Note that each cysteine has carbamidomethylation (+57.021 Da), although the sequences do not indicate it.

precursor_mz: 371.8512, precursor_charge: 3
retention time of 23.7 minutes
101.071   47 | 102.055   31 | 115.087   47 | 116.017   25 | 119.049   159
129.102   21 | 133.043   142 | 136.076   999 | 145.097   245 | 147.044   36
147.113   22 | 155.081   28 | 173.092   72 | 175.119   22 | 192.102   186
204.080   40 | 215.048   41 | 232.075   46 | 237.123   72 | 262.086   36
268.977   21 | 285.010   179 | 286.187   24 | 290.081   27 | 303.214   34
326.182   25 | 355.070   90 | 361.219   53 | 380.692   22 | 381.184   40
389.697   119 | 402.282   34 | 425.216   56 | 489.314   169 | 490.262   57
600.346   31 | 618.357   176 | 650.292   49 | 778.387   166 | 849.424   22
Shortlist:
- YTACESVRK, 90%
Elemental formula: C46H76N14O16S
Theoretical neutral mass: 1112.5284 Da
Precursor error: +3.0 ppm
Matched intensity: 72%
Residues the ladder does not order: Y1-T2
Ion assignments:
101.071   47 ? | 102.055   31 immonium E | 115.087   47 ? | 116.017   25 ? | 119.049   159 ?
129.102   21 y1-H2O | 133.043   142 immonium C(cam) | 136.076   999 immonium Y | 145.097   245 internal-TA-CO | 147.044   36 ?
147.113   22 y1 | 155.081   28 internal-TA-H2O | 173.092   72 internal-TA | 175.119   22 ? | 192.102   186 ?
204.080   40 internal-AC-CO | 215.048   41 ? | 232.075   46 internal-AC | 237.123   72 a2 | 262.086   36 internal-CE-CO
268.977   21 ? | 285.010   179 ? | 286.187   24 y2-NH3 | 290.081   27 internal-CE | 303.214   34 y2
326.182   25 ? | 355.070   90 ? | 361.219   53 ? | 380.692   22 y6-H2O^2 | 381.184   40 y6-NH3^2
389.697   119 y6^2 | 402.282   34 y3 | 425.216   56 y7^2 | 489.314   169 y4 | 490.262   57 ?
600.346   31 y5-H2O | 618.357   176 y5 | 650.292   49 ? | 778.387   166 y6 | 849.424   22 y7

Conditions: Species of origin: Equus caballus. Conditions of this sample: material: synovial fluid; extract: ProteoMiner depleted. Digestion: trypsin. Run on Q Exactive.